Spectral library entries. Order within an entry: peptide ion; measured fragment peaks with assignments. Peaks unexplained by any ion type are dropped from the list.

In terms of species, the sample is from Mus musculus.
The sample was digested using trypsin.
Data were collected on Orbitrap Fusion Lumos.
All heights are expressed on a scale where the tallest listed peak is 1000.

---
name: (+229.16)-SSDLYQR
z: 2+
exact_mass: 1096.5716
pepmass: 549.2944
ions:
  - [519.262, 1000, "b3+"]
  - [175.119, 663, "y1+"]
  - [632.346, 632, "b4+"]
  - [579.326, 530, "y4+"]
  - [136.076, 496, "Imm-Y"]
  - [230.171, 443, "tag ion"]
  - [795.409, 201, "b5+"]
  - [158.093, 157, "y1-NH3+"]
  - [286.152, 138, "y2-NH3+"]
  - [767.415, 121, "a5+"]
  - [317.203, 94, "b1+"]
  - [303.179, 68, "y2+"]
  - [292.130, 62, "int. YQ"]
  - [781.384, 57, "y6+"]
  - [404.236, 54, "b2+"]
  - [289.208, 53, "a1+"]
  - [604.351, 51, "a4+"]
  - [449.215, 42, "y3-NH3+"]
  - [466.242, 40, "y3+"]
  - [694.351, 34, "y5+"]
  - [249.160, 29, "int. LY-CO"]
  - [501.251, 27, "b3-H2O+"]
  - [157.109, 25, "y1-H2O+"]
  - [316.151, 25, "int. SDL"]
  - [277.155, 24, "int. LY"]
  - [562.301, 22, "y4-NH3+"]
  - [676.344, 19, "y5-H2O+"]
Posterior probability: 99%

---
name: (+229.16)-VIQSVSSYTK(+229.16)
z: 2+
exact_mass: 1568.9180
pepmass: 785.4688
ions:
  - [230.171, 1000, "tag ion"]
  - [329.239, 395, "b1+"]
  - [301.244, 283, "a1+"]
  - [376.277, 215, "y1+"]
  - [442.323, 168, "b2+"]
  - [570.382, 155, "b3+"]
  - [814.452, 133, "y5+"]
  - [657.414, 123, "b4+"]
  - [477.324, 104, "y2+"]
  - [1000.552, 87, "y7+"]
  - [727.420, 87, "y4+"]
  - [640.389, 65, "y3+"]
  - [756.484, 53, "b5+"]
  - [1241.694, 52, "y9+"]
  - [843.515, 51, "b6+"]
  - [414.328, 46, "a2+"]
  - [913.521, 46, "y6+"]
  - [1128.609, 44, "y8+"]
  - [629.419, 38, "a4+"]
  - [930.548, 36, "b7+"]
  - [912.536, 35, "b7-H2O+"]
  - [728.488, 30, "a5+"]
  - [542.387, 29, "a3+"]
  - [639.404, 28, "b4-H2O+"]
  - [136.076, 26, "Imm-Y"]
  - [1111.586, 25, "y8-NH3+"]
  - [738.474, 23, "b5-H2O+"]
  - [1075.599, 21, "b8-H2O+"]
  - [329.183, 18, "int. IQS"]
  - [776.466, 18, "parent-H2O++"]
  - [825.502, 18, "b6-H2O+"]
  - [311.172, 17, "int. IQS-H2O"]
  - [709.412, 14, "y4-H2O+"]
  - [982.543, 14, "y7-H2O+"]
  - [796.440, 12, "y5-H2O+"]
Posterior probability: 99%

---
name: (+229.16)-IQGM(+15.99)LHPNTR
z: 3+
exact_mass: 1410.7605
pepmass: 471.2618
ions:
  - [487.263, 1000, "y4+"]
  - [230.171, 719, "tag ion"]
  - [528.335, 517, "b3+"]
  - [611.372, 368, "b4-CH4SO+"]
  - [175.119, 187, "y1+"]
  - [343.255, 153, "b1+"]
  - [675.370, 148, "b4+"]
  - [724.456, 145, "b5-CH4SO+"]
  - [624.322, 104, "y5+"]
  - [315.260, 97, "a1+"]
  - [373.184, 86, "y3-NH3+"]
  - [390.210, 83, "y3+"]
  - [313.151, 57, "int. PNT"]
  - [158.093, 50, "y1-NH3+"]
  - [443.319, 46, "a2+"]
  - [276.167, 46, "y2+"]
  - [259.141, 43, "y2-NH3+"]
  - [737.405, 40, "y6+"]
  - [312.665, 38, "y5++"]
  - [500.340, 36, "a3+"]
  - [788.456, 34, "b5+"]
  - [760.461, 29, "a5+"]
  - [244.135, 24, "y4++"]
  - [877.464, 22, "y8-CH4SO+"]
  - [295.141, 21, "int. PNT-H2O"]
Posterior probability: 99%

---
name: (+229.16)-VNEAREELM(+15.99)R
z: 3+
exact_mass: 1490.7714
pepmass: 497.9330
ions:
  - [175.119, 1000, "y1+"]
  - [476.600, 956, "parent-CH4SO+++"]
  - [572.326, 679, "b3+"]
  - [230.171, 535, "tag ion"]
  - [529.280, 387, "b7++"]
  - [443.283, 381, "b2+"]
  - [158.093, 348, "y1-NH3+"]
  - [629.328, 304, "y5-CH4SO+"]
  - [544.331, 219, "a3+"]
  - [371.241, 158, "y3-CH4SO+"]
  - [400.236, 156, "b5++"]
  - [500.285, 153, "y4-CH4SO+"]
  - [329.240, 151, "b1+"]
  - [585.821, 127, "b8++"]
  - [643.364, 111, "b4+"]
  - [464.759, 97, "b6++"]
  - [301.244, 86, "a1+"]
  - [782.439, 72, "b5-NH3+"]
  - [911.483, 65, "b6-NH3+"]
  - [258.157, 60, "y2-CH4SO+"]
  - [157.109, 54, "y1-H2O+"]
  - [486.232, 50, "int. EARE"]
Posterior probability: 99%